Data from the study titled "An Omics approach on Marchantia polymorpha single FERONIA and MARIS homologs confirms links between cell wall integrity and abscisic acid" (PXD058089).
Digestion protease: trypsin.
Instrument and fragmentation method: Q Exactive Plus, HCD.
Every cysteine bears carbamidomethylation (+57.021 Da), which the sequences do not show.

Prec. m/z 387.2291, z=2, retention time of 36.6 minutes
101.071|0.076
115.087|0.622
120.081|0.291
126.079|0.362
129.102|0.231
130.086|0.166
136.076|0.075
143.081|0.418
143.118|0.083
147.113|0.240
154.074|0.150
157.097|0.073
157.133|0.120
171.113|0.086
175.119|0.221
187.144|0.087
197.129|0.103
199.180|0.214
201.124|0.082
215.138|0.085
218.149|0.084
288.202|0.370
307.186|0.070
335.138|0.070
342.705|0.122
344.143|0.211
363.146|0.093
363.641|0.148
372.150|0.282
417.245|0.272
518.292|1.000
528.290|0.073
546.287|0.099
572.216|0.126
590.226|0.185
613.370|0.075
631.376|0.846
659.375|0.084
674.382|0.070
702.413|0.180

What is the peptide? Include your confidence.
{"AALTELR": "very strong"}

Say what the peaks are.
175.119 y1 +R, 288.202 y2 +L, 417.245 y3 +E, 518.292 y4 +T, 631.376 y5 +L, 702.413 y6 +A, 143.081 b2 +AA, 613.370 y5-18, 307.186 y5-18^2, 342.705 y6-18^2, 115.087 a2, 187.144 internal LT-28, 197.129 internal LT-18, 215.138 internal LT

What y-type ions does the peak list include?
y1, y2, y3, y4, y5 and y6.

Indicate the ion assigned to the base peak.
The peak at m/z 518.292 comes from y4, that is, the last 4 residues (TELR), charge 1+.

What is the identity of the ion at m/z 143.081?
The peak at m/z 143.081 belongs to b2, i.e. the first 2 residues (AA), charge 1+.